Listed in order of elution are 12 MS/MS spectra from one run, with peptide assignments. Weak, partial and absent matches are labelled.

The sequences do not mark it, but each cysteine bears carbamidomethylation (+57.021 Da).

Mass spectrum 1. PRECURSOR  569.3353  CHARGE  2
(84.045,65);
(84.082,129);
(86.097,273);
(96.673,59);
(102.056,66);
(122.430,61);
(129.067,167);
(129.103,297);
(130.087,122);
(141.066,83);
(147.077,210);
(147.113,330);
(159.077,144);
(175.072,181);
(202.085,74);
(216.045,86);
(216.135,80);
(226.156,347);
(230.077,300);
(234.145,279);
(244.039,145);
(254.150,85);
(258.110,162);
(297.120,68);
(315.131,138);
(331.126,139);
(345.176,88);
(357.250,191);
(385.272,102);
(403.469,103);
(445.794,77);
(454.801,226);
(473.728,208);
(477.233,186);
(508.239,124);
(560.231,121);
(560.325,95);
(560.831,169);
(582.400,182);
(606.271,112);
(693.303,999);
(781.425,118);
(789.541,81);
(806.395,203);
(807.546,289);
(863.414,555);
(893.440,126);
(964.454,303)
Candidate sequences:
1. NDTPKPKPLK, probability 98%
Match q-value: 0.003
Precursor neutral mass: 1136.656 Da
Assignments: {"147.113": "y1", "230.077": "b2", "129.103": "y1-H2O", "807.546": "y7", "86.097": "imm. L/I", "454.801": "y8++", "357.250": "y3", "582.400": "y5", "331.126": "b3", "84.082": "imm. K-NH3", "130.087": "y1-NH3", "781.425": "b7", "560.325": "precursor-H2O++", "445.794": "y8-H2O++", "202.085": "a2"}
Probably co-isolated: SSTGLSENESK, 2+, precursor 569.76. Ions: b2 175.072, y2 234.145, y4 477.233, y5 606.271, y6 693.303, y7 806.395, y8 863.414, y9 964.454

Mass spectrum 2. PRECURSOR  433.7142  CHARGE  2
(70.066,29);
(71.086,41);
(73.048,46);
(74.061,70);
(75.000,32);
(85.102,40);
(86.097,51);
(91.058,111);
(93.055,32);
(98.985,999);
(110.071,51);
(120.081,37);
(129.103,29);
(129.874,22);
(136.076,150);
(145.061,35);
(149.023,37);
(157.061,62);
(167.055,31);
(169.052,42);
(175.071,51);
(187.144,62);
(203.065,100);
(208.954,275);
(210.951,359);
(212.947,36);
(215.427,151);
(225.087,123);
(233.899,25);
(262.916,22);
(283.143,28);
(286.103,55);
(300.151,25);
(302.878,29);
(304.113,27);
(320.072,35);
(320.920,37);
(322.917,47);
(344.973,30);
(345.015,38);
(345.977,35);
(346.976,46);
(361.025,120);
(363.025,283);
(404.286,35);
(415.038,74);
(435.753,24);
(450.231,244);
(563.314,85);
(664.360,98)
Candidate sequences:
1. SDTISTSR, probability 90%
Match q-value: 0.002
Precursor neutral mass: 865.414 Da
Assignments: {"450.231": "y4", "203.065": "b2", "664.360": "y6", "563.314": "y5", "74.061": "imm. T", "286.103": "b3-H2O", "86.097": "imm. L/I", "175.071": "a2", "304.113": "b3"}

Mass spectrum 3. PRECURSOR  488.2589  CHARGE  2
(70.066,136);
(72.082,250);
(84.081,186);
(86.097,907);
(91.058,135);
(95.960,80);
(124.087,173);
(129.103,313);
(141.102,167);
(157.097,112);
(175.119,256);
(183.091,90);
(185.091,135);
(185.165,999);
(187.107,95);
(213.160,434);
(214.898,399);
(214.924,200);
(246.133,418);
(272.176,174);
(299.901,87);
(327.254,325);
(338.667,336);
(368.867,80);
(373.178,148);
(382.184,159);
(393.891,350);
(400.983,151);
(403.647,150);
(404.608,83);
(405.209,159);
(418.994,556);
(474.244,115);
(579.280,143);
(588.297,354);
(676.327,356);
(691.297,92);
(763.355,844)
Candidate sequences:
1. LVSPSSGSNK, probability 90%
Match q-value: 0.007
Precursor neutral mass: 974.503 Da
Assignments: {"185.165": "a2", "86.097": "imm. L/I", "763.355": "y8", "213.160": "b2", "676.327": "y7", "338.667": "y7++", "129.103": "y1-H2O", "72.082": "imm. V", "84.081": "imm. K-NH3", "405.209": "y4", "382.184": "y8++", "373.178": "y8-H2O++", "579.280": "y6", "70.066": "imm. P", "185.091": "int SP", "157.097": "int SP-CO", "187.107": "int VS"}

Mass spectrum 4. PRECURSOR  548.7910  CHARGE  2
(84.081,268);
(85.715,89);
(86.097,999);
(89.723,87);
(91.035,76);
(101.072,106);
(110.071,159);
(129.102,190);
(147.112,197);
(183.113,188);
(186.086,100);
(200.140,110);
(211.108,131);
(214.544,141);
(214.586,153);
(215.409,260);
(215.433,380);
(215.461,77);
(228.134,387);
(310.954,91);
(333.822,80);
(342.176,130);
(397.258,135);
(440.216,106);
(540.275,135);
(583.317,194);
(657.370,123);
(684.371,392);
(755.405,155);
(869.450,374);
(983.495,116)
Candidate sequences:
1. LNNATGEHLK, probability 99%
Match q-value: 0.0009
Precursor neutral mass: 1095.567 Da
Assignments: {"86.097": "imm. L/I", "684.371": "y6", "228.134": "b2", "869.450": "y8", "84.081": "imm. K-NH3", "147.112": "y1", "583.317": "y5", "129.102": "y1-H2O", "110.071": "imm. H", "755.405": "y7", "397.258": "y3", "540.275": "precursor-NH3++", "211.108": "b2-NH3", "342.176": "b3", "983.495": "y9", "200.140": "a2", "186.086": "int NA"}

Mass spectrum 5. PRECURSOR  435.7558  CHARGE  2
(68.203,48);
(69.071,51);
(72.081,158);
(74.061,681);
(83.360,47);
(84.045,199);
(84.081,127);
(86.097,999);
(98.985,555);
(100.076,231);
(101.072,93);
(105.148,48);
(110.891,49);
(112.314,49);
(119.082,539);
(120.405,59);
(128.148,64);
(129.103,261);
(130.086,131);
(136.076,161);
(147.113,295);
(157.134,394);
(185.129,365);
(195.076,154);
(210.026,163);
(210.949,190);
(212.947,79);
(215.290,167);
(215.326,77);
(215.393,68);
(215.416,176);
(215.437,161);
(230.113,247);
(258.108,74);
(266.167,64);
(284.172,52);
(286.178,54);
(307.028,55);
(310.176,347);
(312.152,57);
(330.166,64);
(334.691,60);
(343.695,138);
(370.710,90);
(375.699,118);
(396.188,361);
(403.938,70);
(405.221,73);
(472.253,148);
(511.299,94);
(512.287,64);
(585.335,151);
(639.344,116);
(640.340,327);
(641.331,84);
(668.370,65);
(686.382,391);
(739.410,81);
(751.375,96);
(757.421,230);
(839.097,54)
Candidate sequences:
1. IATLTSHK, probability 99%
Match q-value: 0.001
Precursor neutral mass: 869.497 Da
Assignments: {"86.097": "imm. L/I", "74.061": "imm. T", "157.134": "a2", "686.382": "y6", "185.129": "b2", "147.113": "y1", "129.103": "y1-H2O", "757.421": "y7", "585.335": "y5", "472.253": "y4", "343.695": "y6++", "130.086": "y1-NH3", "84.081": "imm. K-NH3", "739.410": "y7-H2O", "668.370": "y6-H2O", "334.691": "y6-H2O++", "286.178": "b3", "284.172": "y2"}

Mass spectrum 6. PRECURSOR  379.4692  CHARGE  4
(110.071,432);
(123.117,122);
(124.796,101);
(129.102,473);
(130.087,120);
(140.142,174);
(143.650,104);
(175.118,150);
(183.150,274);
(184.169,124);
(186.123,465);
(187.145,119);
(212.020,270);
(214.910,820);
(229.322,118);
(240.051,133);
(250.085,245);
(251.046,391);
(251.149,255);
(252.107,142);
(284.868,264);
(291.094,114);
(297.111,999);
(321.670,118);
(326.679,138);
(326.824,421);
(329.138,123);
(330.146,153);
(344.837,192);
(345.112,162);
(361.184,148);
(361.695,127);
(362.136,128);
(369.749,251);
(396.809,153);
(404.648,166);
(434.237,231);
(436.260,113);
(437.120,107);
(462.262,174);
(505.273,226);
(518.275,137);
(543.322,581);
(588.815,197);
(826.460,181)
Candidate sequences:
1. KPIGGHVLAHASATR, probability 90%
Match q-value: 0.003
Precursor neutral mass: 1513.848 Da
Assignments: {"110.071": "imm. H", "434.237": "y4", "505.273": "y5", "588.815": "y12++", "826.460": "y8", "175.118": "y1", "321.670": "y6++", "436.260": "b5-NH3"}

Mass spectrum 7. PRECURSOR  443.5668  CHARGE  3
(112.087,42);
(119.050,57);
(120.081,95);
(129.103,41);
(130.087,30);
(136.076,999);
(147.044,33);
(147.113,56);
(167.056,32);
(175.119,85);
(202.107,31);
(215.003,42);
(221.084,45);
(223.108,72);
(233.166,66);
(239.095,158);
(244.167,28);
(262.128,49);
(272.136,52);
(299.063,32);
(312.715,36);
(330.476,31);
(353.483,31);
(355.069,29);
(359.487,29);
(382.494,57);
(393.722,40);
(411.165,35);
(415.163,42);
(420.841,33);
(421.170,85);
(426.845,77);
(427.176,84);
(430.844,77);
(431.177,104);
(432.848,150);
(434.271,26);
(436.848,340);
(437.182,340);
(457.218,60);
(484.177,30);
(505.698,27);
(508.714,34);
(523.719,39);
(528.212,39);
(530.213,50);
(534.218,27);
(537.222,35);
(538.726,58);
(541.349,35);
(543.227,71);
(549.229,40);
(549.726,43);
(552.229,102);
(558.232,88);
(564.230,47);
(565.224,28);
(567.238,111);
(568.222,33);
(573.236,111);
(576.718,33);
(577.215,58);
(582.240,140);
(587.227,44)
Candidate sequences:
1. LFEAQHEVVEK, probability 60%
2. something unlisted, probability 40%
Precursor neutral mass: 1327.679 Da
Assignments: {"120.081": "imm. F", "233.166": "a2", "147.113": "y1", "129.103": "y1-H2O", "130.087": "y1-NH3"}

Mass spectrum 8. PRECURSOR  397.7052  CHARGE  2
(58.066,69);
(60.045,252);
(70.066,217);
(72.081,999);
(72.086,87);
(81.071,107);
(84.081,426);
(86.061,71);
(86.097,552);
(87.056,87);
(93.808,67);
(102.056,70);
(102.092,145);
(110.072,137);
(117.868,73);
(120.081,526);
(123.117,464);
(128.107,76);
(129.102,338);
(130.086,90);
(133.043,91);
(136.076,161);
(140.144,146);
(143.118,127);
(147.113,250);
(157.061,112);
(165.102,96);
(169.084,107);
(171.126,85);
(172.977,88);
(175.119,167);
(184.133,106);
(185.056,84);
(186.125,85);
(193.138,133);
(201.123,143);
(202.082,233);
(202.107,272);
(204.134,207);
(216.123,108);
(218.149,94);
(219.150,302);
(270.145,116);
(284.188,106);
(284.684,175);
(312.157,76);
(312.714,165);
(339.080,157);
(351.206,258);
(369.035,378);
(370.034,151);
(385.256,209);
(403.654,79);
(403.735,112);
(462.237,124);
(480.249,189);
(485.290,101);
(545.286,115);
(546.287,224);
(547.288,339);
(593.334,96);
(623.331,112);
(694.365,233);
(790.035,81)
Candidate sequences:
1. SNIEFGK, probability 98%
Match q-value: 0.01
Precursor neutral mass: 793.396 Da
Assignments: {"86.097": "imm. L/I", "120.081": "imm. F", "84.081": "imm. K-NH3", "129.102": "y1-H2O", "351.206": "y3", "60.045": "a1", "147.113": "y1", "202.082": "b2", "204.134": "y2", "480.249": "y4", "462.237": "y4-H2O", "593.334": "y5", "130.086": "y1-NH3", "87.056": "imm. N", "186.125": "y2-H2O", "185.056": "b2-NH3", "102.056": "imm. E"}

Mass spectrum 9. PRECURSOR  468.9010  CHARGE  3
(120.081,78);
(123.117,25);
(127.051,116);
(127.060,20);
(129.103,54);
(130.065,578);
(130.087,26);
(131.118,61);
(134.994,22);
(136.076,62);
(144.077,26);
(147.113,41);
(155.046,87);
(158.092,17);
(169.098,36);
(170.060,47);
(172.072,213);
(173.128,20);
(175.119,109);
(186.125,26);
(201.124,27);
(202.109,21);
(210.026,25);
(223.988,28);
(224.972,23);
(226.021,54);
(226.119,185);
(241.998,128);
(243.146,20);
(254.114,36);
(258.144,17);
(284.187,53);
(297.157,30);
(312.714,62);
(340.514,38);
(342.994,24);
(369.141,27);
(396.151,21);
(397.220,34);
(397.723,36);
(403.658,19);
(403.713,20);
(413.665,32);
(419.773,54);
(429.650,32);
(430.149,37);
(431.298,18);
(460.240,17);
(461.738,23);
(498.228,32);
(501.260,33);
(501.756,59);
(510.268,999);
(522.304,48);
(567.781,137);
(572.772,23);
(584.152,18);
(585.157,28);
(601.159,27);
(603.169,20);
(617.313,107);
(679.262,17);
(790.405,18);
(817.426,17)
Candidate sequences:
1. GNVDPERDFTVR, probability 99%
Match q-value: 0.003
Precursor neutral mass: 1403.681 Da
Assignments: {"510.268": "y8++", "172.072": "b2", "567.781": "y9++", "175.119": "y1", "617.313": "y10++", "155.046": "b2-NH3", "120.081": "imm. F", "501.756": "y8-NH3++", "522.304": "y4", "254.114": "b3-NH3", "397.220": "y6++", "501.260": "y8-H2O++", "498.228": "int DPER", "369.141": "b4-NH3", "201.124": "int TV", "144.077": "a2", "461.738": "y7++", "243.146": "a3", "173.128": "int TV-CO", "158.092": "y1-NH3"}

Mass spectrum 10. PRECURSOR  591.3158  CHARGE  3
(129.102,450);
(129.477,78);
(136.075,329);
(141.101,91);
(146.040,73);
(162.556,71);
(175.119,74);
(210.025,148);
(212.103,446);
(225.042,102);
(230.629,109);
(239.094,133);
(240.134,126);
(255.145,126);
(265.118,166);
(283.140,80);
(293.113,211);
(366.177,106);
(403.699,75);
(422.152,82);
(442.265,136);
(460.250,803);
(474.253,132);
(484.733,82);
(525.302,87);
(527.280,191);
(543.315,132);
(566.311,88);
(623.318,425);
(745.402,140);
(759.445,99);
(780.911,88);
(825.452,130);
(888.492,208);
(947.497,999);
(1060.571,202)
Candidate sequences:
1. GGPATAEKLPNIYPSTR, probability 90%
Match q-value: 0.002
Precursor neutral mass: 1770.926 Da
Assignments: {"947.497": "y8", "460.250": "y4", "212.103": "b3", "623.318": "y5", "136.075": "imm. Y", "1060.571": "y9", "745.402": "y13++", "442.265": "int AEKL", "474.253": "y8++", "825.452": "b9", "255.145": "a4", "230.629": "y4++", "366.177": "b5-H2O", "780.911": "y14++", "566.311": "b12-H2O++", "283.140": "b4", "175.119": "y1"}

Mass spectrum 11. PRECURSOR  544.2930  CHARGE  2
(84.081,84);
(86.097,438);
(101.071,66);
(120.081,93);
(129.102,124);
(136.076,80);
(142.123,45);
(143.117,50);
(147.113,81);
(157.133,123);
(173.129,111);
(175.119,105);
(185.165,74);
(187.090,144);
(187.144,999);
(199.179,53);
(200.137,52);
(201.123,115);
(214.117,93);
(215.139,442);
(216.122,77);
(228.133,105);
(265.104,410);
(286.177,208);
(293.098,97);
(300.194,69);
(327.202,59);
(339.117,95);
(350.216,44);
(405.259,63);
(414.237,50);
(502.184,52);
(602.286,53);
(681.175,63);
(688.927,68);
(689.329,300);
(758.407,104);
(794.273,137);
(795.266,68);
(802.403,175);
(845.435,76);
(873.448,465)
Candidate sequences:
1. TLAISYYTR, probability 98%
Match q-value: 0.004
Precursor neutral mass: 1086.571 Da
Assignments: {"187.144": "a2", "873.448": "y7", "215.139": "b2", "86.097": "imm. L/I", "689.329": "y5", "286.177": "b3", "802.403": "y6", "201.123": "int IS", "173.129": "int IS-CO", "175.119": "y1", "136.076": "imm. Y", "602.286": "y4"}

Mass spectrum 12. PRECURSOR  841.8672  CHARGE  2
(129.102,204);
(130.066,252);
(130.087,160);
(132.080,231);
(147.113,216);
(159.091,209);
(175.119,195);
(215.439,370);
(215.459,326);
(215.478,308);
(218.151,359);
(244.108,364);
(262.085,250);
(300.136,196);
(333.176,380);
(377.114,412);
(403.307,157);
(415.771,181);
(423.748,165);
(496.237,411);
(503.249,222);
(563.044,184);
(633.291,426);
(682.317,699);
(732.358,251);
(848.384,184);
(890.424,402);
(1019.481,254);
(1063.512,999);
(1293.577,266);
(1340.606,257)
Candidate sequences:
1. GWM[Oxidation]NDPNGLWYDAK, probability 99%
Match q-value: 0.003
Precursor neutral mass: 1681.720 Da
Assignments: {"1063.512": "y9", "682.317": "y5", "377.114": "int M[Oxidation]ND", "496.237": "y4", "333.176": "y3", "244.108": "b2", "218.151": "y2", "262.085": "int M[Oxidation]N", "147.113": "y1", "159.091": "imm. W", "129.102": "y1-H2O", "130.087": "y1-NH3"}

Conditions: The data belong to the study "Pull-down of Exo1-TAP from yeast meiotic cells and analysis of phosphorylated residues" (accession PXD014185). Origin (species): Saccharomyces cerevisiae. Study of how the Cdc5 kinase phosphorylates the nuclease Exo1 during meiotic recombination in budding yeast. TAP-tagged Exo1 was pulled down from synchronous ndt80-deleted meiotic cells after induction of CDC5, and the gel band was analysed to map phosphorylated residues. Sample details: strain: VBD2070; material: meiotic cells; genotype: ndt80 deletion, Exo1-TAP, inducible CDC5; treatment: CDC5 induction; time: 8 h 15 min in meiosis (1 h 15 min after CDC5 induction); medium: sporulation medium; extract: Exo1-TAP pull-down, excised gel band. Enzyme: trypsin. The instrument was Q Exactive HF-X, and the fragmentation method was HCD.